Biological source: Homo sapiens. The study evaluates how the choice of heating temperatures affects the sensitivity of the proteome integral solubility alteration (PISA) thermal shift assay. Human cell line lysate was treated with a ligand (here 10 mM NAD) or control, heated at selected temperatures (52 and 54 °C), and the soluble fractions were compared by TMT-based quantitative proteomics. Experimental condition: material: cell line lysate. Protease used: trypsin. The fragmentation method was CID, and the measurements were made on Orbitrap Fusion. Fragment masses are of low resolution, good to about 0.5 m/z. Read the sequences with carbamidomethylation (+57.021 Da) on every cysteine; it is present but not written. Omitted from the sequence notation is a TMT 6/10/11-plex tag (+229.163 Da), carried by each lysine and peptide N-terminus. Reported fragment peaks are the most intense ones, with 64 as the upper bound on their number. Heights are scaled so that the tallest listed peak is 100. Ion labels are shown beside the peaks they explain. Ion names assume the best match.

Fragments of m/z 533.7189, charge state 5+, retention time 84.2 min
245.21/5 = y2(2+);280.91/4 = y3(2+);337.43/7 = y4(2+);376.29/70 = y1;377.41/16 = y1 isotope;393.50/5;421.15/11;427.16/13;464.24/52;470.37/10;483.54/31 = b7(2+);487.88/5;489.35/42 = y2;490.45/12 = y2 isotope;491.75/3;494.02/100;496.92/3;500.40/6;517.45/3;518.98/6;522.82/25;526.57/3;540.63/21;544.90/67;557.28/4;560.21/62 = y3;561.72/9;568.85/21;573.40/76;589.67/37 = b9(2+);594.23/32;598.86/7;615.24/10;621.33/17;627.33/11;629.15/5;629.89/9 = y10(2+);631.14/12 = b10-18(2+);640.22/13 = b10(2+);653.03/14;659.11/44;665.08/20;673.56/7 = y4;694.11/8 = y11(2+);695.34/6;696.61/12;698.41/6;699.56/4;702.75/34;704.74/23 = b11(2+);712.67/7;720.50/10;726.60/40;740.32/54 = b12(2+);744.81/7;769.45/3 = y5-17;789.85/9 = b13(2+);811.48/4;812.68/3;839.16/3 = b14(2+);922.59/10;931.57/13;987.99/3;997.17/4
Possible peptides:
1. VHAELADVLTEAVVDSILAIK	0.99
Modifications: only the fixed ones
Chemical formula: C115[13C]8H208N26[15N]2O36
Explained intensity: 36%
Backbone bonds with an ion: 11 of 20
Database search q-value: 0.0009
From protein: T-complex protein 1 subunit zeta (CCT6A, P40227)
Precursor neutral mass: 2663.558 Da